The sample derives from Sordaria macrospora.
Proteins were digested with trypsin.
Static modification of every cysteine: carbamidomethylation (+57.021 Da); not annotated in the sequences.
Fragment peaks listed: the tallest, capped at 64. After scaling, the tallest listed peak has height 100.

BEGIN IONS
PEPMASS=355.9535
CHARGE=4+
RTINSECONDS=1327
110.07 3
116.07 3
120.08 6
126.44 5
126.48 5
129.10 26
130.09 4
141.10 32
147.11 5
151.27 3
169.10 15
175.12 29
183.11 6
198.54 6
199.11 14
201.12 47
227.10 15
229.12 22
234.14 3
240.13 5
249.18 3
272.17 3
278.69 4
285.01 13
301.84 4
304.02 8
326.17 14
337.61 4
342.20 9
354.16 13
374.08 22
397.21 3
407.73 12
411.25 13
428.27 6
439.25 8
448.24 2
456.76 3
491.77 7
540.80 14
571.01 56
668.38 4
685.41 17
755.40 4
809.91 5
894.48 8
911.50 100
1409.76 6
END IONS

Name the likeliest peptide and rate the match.
#1 LDLPAPEEKPRR (confident, 99%)

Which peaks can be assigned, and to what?
PA-CO internal at 141.10; PA internal at 169.10; y1 at 175.12; PE-CO internal at 199.11; a2 at 201.12; PE internal at 227.10; b2 at 229.12; y4^2 at 278.69; DLP internal at 326.17; b3 at 342.20; DLPA internal at 397.21; y6^2 at 407.73; y3-NH3 at 411.25; y3 at 428.27; b4 at 439.25; y8^2 at 491.77; y5-NH3 at 668.38; y5 at 685.41; y7-NH3 at 894.48; y7 at 911.50

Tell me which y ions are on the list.
y1, y3, y4, y5, y6, y7 and y8.

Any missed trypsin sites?
Missed cleavages: 1; C-terminal to R11.